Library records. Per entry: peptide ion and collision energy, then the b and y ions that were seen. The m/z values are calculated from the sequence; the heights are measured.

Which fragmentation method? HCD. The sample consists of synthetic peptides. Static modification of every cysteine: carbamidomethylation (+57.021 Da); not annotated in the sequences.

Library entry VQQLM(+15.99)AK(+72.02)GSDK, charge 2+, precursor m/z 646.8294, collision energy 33
* (147.113, 13) y1
* (228.134, 100) b2
* (262.140, 12) y2
* (349.172, 11) y3
* (356.193, 39) b3
* (406.193, 68) y4
* (412.695, 5) y7^2
* (469.237, 6) y8^2
* (469.277, 6) b4
* (533.266, 3) y9^2
* (606.309, 47) y5
* (616.312, 2) b5
* (677.346, 73) y6
* (687.349, 2) b6
* (824.382, 66) y7
* (887.466, 2) b7
* (937.466, 65) y8
* (1065.525, 91) y9
* (1193.583, 3) y10

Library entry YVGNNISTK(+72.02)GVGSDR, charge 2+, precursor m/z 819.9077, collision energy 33
* (175.119, 11) y1
* (263.139, 8) b2
* (320.160, 3) b3
* (434.199, 63) y4
* (434.203, 63) b4
* (533.268, 19) y5
* (553.777, 5) b10^2
* (603.310, 3) y11^2
* (603.312, 3) b11^2
* (1106.548, 100) b10
* (1205.612, 72) y11
* (1205.616, 72) b11
* (1464.697, 11) b14

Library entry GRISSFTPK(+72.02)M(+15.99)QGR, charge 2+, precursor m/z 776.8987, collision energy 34
* (175.119, 100) y1
* (214.130, 7) b2
* (360.199, 21) y3
* (414.246, 16) b4
* (501.278, 19) b5
* (597.303, 11) b10^2
* (689.843, 4) b12^2
* (905.451, 16) y7
* (1052.519, 42) y8
* (1139.551, 55) y9
* (1193.598, 55) b10
* (1321.657, 5) b11
* (1339.667, 27) y11
* (1378.678, 75) b12

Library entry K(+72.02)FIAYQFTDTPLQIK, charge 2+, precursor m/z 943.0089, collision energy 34
* (147.113, 13) y1
* (260.197, 13) y2
* (348.192, 100) b2
* (388.255, 12) y3
* (461.276, 92) b3
* (501.340, 6) y4
* (532.313, 21) b4
* (598.392, 81) y5
* (695.376, 4) b5
* (699.440, 40) y6
* (814.467, 14) y7
* (823.435, 3) b6
* (915.515, 29) y8
* (1062.583, 37) y9
* (1190.642, 19) y10
* (1353.705, 41) y11
* (1424.742, 42) y12
* (1537.826, 17) y13

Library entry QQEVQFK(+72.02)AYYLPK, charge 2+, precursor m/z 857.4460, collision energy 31
* (147.113, 25) y1
* (244.166, 100) y2
* (257.124, 25) b2
* (357.250, 17) y3
* (386.167, 11) b3
* (485.235, 5) b4
* (520.313, 9) y4
* (615.332, 5) y9^2
* (683.376, 17) y5
* (754.413, 19) y6
* (760.362, 6) b6
* (954.529, 13) y7
* (960.479, 3) b7
* (1031.516, 1) b8
* (1101.598, 13) y8
* (1229.656, 18) y9
* (1328.725, 2) y10
* (1357.642, 4) b10
* (1457.767, 8) y11